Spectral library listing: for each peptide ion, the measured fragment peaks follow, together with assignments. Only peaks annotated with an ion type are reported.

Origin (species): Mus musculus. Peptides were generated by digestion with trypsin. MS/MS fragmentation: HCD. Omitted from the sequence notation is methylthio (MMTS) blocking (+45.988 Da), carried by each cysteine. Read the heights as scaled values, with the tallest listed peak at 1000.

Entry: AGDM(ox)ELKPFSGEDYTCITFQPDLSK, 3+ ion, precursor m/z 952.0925
234.14 (91) (y2)
244.09 (57) (b3)
326.17 (102) (int(PDL))
347.23 (111) (y3)
413.20 (218) (int(PDLS))
462.26 (53) (y4)
520.17 (106) (b5)
541.30 (91) (y5-H2O)
559.31 (1000) (y5)
569.26 (107) (b6-CH4SO)
605.26 (80) (a6)
633.25 (310) (b6)
670.34 (176) (y6-NH3)
687.37 (53) (y6)
697.30 (141) (b13++)
761.35 (180) (b7)
820.35 (94) (b15-H2O++)
834.43 (234) (y7)
935.48 (424) (y8)
1005.46 (101) (b9)
1048.57 (199) (y9)
1197.56 (261) (y10)
1278.57 (93) (b12)
1298.61 (184) (y11)
1393.59 (140) (b13)
Reliability: 0.99

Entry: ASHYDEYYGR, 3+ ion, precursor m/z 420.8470
60.05 (64) (immonium S)
84.04 (141) (immonium E-H2O)
88.04 (56) (immonium D)
102.06 (157) (immonium E)
110.07 (333) (immonium H)
131.08 (212) (a2)
136.08 (1000) (immonium Y)
141.07 (71) (b2-H2O)
158.09 (298) (y1-NH3)
159.08 (427) (b2)
175.12 (361) (y1)
232.14 (189) (y2)
296.14 (76) (b3)
395.20 (556) (y3)
558.27 (56) (y4)
Reliability: 0.99

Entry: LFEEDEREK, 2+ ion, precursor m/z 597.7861
84.05 (52) (immonium E-H2O)
84.08 (104) (immonium K-NH3)
86.10 (553) (immonium L/I)
102.06 (126) (immonium E)
120.08 (729) (immonium F)
129.10 (166) (y1-H2O)
130.09 (61) (y1-NH3)
147.11 (176) (y1)
233.16 (1000) (a2)
249.12 (106) (int(FE-CO))
261.16 (382) (b2)
277.12 (95) (int(FE))
390.20 (40) (b3)
403.19 (52) (y6++)
432.26 (51) (y3)
458.70 (145) (y7-H2O++)
467.71 (196) (y7++)
541.24 (563) (y8++)
561.30 (352) (y4)
676.33 (165) (y5)
787.35 (28) (y6-H2O)
805.37 (342) (y6)
916.40 (97) (y7-H2O)
934.41 (864) (y7)
1048.46 (34) (b8)
1081.48 (191) (y8)
Reliability: 0.99

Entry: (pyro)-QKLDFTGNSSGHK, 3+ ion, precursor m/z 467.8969
74.06 (798) (y1++)
84.04 (216) (a1)
84.08 (477) (immonium K-NH3)
86.10 (855) (immonium L/I)
87.06 (394) (immonium N)
88.04 (136) (immonium D)
101.07 (114) (immonium Q)
110.07 (538) (immonium H)
120.08 (916) (immonium F)
129.10 (1000) (y1-H2O)
130.09 (156) (y1-NH3)
147.11 (254) (y1)
240.13 (837) (b2)
284.17 (123) (y2)
341.19 (100) (y3)
349.68 (122) (b6-H2O++)
353.22 (123) (b3)
428.23 (195) (y4)
515.26 (345) (y5)
587.32 (289) (a5)
615.31 (208) (b5)
629.30 (137) (y6)
669.30 (116) (y7-NH3)
686.32 (245) (y7)
Reliability: 0.99